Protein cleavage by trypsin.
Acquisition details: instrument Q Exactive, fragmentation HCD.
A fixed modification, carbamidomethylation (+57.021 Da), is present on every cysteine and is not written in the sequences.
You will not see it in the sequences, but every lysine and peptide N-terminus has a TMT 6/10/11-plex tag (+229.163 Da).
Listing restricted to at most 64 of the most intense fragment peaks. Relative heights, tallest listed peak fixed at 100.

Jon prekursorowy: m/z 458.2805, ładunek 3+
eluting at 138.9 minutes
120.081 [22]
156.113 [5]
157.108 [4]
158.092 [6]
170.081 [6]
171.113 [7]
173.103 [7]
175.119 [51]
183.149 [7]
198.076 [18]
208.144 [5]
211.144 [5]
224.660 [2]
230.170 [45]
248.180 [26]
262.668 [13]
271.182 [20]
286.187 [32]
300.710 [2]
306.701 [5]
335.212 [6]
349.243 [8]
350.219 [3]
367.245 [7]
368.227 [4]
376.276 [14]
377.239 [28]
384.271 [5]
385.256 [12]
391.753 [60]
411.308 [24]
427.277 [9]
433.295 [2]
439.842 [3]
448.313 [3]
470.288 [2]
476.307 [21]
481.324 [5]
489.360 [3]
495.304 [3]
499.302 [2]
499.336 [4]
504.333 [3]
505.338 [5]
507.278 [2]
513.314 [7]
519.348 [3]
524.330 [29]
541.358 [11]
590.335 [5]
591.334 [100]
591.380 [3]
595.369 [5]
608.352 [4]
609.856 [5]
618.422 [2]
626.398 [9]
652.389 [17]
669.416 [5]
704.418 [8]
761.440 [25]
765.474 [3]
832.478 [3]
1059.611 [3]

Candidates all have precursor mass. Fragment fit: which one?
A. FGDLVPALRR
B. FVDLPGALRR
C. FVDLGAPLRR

Answer: C

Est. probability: 99%
Assigned peaks:
ion	m/z
b3	591.334
y7 2+	391.753
y1	175.119
tag ion	230.170
y4-NH3	524.330
b1	377.239
b5	761.440
imm F	120.081
b2	476.307
y4 2+	271.182
y6-NH3	652.389
y4-NH3 2+	262.668
y4	541.358
y3-NH3	427.277
a1	349.243
b4	704.418
internal-LG	171.113
internal-PLR	367.245
internal-PL-CO	183.149
y6 2+	335.212
y1-NH3	158.092
y6	669.416
y5 2+	306.701
internal-PL	211.144
y5-NH3	595.369
y1-H2O	157.108
y7-NH3	765.474
b6	832.478
a2	448.313